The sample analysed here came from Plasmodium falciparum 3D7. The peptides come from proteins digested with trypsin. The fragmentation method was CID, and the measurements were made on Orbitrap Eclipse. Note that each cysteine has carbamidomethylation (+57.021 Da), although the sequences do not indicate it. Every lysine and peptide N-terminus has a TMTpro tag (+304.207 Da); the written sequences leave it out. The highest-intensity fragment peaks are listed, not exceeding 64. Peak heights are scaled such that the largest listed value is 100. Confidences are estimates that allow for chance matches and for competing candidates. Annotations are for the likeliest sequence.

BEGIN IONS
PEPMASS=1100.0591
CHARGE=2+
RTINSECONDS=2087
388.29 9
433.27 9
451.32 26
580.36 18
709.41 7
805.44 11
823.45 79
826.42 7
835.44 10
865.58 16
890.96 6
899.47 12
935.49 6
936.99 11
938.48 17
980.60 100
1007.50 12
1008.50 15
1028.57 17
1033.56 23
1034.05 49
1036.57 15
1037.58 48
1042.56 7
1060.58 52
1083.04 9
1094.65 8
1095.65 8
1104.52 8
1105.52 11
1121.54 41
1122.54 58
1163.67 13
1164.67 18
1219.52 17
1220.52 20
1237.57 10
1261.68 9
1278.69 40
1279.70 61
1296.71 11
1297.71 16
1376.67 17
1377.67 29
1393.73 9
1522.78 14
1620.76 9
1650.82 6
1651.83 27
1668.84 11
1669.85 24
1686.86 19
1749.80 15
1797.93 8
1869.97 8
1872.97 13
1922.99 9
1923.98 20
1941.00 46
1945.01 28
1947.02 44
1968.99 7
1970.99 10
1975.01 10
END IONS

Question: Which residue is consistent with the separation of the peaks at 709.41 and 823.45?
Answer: Delta = 114.04; match: asparagine (N) (residue mass 114.04).

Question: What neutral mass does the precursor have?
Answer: Evaluating 2 × (m/z − 1.00728) gives 2198.104 Da.

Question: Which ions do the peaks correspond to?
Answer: 433.27 b1, 451.32 y1, 580.36 y2, 709.41 y3, 805.44 y4-H2O, 823.45 y4, 865.58 b2, 938.48 y5, 980.60 b3, 1007.50 y6-H3PO4, 1008.50 y6-H3PO4+i, 1094.65 b4, 1095.65 b4+i, 1121.54 y7-H3PO4, 1163.67 b5-H3PO4, 1164.67 b5-H3PO4+i, 1219.52 y7, 1220.52 y7+i, 1278.69 b6-H3PO4, 1279.70 b6-H3PO4+i, 1376.67 b6, 1377.67 b6+i, 1650.82 b9-H3PO4

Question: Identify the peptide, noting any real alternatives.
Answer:
1) QKDNS[Phospho]DNEEK | 99%

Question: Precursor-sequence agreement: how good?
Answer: The error is -0.1 ppm, given a calculated m/z of 1100.0592.

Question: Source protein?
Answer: peptidylprolyl isomerase (PF3D7_1212400, Q8I5S8), residues 28 to 37.